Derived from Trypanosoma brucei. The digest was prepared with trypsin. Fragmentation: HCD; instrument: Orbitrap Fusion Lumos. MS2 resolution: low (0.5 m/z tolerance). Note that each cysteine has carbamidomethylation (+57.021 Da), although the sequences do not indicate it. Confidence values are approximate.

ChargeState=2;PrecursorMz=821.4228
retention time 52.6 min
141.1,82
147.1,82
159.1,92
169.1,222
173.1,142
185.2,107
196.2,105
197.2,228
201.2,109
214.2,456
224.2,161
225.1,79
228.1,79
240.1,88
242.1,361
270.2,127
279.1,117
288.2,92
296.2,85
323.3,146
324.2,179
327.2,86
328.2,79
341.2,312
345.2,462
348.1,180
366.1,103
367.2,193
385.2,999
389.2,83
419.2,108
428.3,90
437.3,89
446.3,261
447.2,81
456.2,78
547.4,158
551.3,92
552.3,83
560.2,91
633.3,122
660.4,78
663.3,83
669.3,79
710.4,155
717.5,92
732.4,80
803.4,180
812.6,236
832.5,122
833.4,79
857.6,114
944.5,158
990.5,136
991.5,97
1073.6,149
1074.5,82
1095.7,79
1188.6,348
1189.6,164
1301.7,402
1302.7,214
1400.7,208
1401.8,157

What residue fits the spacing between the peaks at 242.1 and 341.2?
Peak-to-peak difference 99.1; matches valine (V), residue mass 99.1.

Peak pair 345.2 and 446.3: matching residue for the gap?
That is a gap of 101.1, so it matches threonine (T) (residue mass 101.0).

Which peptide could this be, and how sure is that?
1) QLVLDESFYTTPTK (99%)

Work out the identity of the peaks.
y1 = 147.1 | a2 = 214.2 | b2-H2O = 224.2 | b2 = 242.1 | b3-H2O = 323.3 | b3-NH3 = 324.2 | y3-H2O = 327.2 | b3 = 341.2 | y3 = 345.2 | y4-H2O = 428.3 | b4-NH3 = 437.3 | y4 = 446.3 | y4 iso1 = 447.2 | y5 = 547.4 | b5-H2O = 551.3 | y6 = 710.4 | precursor-H2O 2+ = 812.6 | y7 = 857.6 | y8 = 944.5 | y9 = 1073.6 | y9 iso1 = 1074.5 | b9 = 1095.7 | y10 = 1188.6 | y10 iso1 = 1189.6 | y11 = 1301.7 | y11 iso1 = 1302.7 | y12 = 1400.7 | y12 iso1 = 1401.8

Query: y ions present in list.
y1, y3, y4, y5, y6, y7, y8, y9, y10, y11 and y12.

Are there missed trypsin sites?
None present.

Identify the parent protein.
RNA-editing complex protein MP81 (25N14.30, Q586L9), residues 146 to 159.

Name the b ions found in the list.
b2, b3 and b9.